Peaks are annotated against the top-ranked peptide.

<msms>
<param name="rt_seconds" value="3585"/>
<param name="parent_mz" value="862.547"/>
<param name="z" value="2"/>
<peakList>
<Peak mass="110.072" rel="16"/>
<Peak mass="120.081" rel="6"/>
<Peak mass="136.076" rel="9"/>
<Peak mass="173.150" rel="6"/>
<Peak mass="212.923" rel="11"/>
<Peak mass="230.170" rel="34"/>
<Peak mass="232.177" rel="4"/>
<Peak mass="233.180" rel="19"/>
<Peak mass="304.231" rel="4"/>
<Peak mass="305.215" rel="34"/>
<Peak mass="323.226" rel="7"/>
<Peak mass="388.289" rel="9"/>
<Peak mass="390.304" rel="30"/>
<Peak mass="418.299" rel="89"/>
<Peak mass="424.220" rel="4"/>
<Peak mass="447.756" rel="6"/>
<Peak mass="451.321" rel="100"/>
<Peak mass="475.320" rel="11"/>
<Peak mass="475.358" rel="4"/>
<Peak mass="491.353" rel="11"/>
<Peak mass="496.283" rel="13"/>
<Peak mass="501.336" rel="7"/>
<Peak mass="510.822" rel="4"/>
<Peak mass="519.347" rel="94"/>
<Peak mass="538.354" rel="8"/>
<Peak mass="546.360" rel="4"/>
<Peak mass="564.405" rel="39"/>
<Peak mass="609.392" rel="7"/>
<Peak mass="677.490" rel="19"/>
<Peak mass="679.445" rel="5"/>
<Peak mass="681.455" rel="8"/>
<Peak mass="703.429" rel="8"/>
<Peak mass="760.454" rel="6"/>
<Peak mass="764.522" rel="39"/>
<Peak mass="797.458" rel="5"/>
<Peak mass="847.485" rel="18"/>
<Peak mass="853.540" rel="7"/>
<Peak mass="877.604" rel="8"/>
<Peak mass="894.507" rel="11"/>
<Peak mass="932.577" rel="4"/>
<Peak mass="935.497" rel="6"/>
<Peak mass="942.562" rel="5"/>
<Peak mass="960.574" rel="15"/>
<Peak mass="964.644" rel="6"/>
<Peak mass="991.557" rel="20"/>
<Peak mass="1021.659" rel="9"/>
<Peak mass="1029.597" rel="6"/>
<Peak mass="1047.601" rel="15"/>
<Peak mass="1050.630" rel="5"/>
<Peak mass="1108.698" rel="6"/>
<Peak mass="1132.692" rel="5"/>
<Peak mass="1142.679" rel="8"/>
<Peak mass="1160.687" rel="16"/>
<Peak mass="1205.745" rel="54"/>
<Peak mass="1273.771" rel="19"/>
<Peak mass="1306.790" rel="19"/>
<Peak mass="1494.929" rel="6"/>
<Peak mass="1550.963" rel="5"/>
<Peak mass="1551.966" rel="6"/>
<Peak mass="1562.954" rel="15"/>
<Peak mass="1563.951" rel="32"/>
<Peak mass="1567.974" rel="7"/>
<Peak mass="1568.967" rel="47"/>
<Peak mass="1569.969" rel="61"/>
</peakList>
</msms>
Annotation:
y1 451.321
b2 519.347
b1 418.299
y9 1205.745
y4 764.522
y2 564.405
tag ion 305.215
a1 390.304
y10 1306.790
b10 1273.771
y3 677.490
b6 847.485
b9 1160.687
b7 960.574
b8 1047.601
a2 491.353
y7 1021.659
b9-H2O 1142.679
y5 877.604
b4 703.429
b2-H2O 501.336
precursor-H2O++ 853.540
b5 760.454
y6 964.644
b8-H2O 1029.597
y8 1108.698
a9 1132.692
b7-H2O 942.562
a7 932.577
Suggested sequence: [TMTpro]-LTPSGSISLIK[TMTpro], very high
Mods: a TMTpro tag on the N-terminus and a TMTpro tag on K11; Chemical formula: C66[13C]14H140N14[15N]4O22; Intensity explained: 62%; Backbone bonds with an ion: 10 of 10; Species: Homo sapiens; Order not shown by the fragments: none

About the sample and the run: Species sampled: Homo sapiens. The peptides come from proteins digested with trypsin. Acquired on Q Exactive HF with HCD.